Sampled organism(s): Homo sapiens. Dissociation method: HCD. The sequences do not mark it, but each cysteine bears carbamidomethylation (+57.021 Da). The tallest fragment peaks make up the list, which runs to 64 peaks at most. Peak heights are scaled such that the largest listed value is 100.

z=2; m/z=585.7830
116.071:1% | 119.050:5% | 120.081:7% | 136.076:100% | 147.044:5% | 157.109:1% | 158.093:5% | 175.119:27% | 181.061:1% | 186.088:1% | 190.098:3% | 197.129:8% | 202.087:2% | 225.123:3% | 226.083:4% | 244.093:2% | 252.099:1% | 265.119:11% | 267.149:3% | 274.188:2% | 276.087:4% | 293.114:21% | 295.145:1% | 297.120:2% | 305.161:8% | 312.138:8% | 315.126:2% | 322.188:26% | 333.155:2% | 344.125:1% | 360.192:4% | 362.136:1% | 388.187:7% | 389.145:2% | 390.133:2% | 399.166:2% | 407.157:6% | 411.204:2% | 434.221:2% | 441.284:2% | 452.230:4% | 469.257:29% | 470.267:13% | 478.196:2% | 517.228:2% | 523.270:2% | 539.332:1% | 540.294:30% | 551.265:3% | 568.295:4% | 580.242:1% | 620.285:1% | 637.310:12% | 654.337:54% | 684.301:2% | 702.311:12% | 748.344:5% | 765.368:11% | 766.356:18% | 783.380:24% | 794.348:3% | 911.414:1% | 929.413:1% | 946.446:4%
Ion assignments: 175.119: y1, 322.188: y2, 469.257: y3, 540.294: y4, 654.337: y5, 783.380: y6, 946.446: y7, 225.123: b2, 388.187: b3, 517.228: b4, 702.311: b6, 157.109: y1-H2O, 158.093: y1-NH3, 305.161: y2-NH3, 452.230: y3-NH3, 523.270: y4-NH3, 637.310: y5-NH3, 765.368: y6-H2O, 766.356: y6-NH3, 929.413: y7-NH3, 684.301: b6-H2O, 197.129: a2, 360.192: a3, 186.088: int(NA), 226.083: int(EN-H2O), 244.093: int(EN), 265.119: int(YE-CO), 267.149: int(FF-CO), 293.114: int(YE), 295.145: int(FF), 333.155: int(NAF), 389.145: int(YEN-H2O), 407.157: int(YEN), 478.196: int(YENA), 120.081: immonium F, 136.076: immonium Y
Assignment: [-17.0265]-QLYENAFFR
Match probability: 99%
Modifications: cyclisation to pyroglutamate on the N-terminus
Formula: C56H75N13O15
Bonds covered: 7 of 8
From protein: Plasma kallikrein (KLKB1, P03952)
Location: 24-32
Protein's organism: Homo sapiens